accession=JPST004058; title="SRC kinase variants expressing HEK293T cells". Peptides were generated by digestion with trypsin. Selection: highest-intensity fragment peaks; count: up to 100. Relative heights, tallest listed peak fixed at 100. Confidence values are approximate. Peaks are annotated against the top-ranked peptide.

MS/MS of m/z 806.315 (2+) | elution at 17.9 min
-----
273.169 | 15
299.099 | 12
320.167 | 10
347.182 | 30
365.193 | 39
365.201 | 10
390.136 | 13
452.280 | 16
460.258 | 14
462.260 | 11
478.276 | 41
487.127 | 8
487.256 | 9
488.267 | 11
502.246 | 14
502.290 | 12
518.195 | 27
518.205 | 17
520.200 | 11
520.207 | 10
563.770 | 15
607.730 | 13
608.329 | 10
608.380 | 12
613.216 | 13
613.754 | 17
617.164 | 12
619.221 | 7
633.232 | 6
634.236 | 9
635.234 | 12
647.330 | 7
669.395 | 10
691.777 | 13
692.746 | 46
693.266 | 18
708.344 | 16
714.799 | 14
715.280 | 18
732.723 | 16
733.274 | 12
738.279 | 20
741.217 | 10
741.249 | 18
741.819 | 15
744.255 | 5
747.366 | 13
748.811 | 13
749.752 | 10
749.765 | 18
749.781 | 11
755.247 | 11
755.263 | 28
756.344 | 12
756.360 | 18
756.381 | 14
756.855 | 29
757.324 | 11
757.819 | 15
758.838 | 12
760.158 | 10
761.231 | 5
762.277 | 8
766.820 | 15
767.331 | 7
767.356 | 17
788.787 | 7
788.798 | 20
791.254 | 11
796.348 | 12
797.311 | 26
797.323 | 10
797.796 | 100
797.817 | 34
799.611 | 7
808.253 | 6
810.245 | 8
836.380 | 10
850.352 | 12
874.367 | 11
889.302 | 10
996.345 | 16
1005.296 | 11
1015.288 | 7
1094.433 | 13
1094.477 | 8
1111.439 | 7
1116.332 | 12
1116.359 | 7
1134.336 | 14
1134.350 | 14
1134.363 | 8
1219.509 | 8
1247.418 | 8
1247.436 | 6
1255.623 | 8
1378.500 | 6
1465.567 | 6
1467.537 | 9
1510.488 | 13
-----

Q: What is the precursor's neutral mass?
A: 1610.615 Da; that is (m/z − 1.00728) times 2.

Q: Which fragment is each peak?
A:
b3-18	347.182
b3	365.193
y2	390.136
b4-18	460.258
b4	478.276
y3	518.205
y4	633.232
y9^2+	692.746
y10-17^2+	741.249
y5-18	744.255
y10^2+	749.765
p-98^2+	757.324
y5	762.277
p-18^2+	797.311
p-17^2+	797.796
p-18^2+ isotope	797.817
b6	850.352
y6	1005.296
b8	1094.433
y7-18	1116.332
y7	1134.336
y8	1247.418

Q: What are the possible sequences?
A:
* INHLEY(+79.97)EDQY(+79.97)K [0.99]

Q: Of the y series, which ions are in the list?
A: y2, y3, y4, y5, y6, y7, y8, y9 and y10.

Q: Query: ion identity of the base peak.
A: m/z 797.796 represents p-17^2+, namely the whole peptide after loss of ammonia.

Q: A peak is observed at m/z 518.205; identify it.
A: The ion y3 gives the peak at m/z 518.205; it corresponds to the last 3 residues (QYK), charge 1+.

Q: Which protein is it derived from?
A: Double-strand-break repair protein rad21 homolog (RAD21, O60216), residues 206 to 216.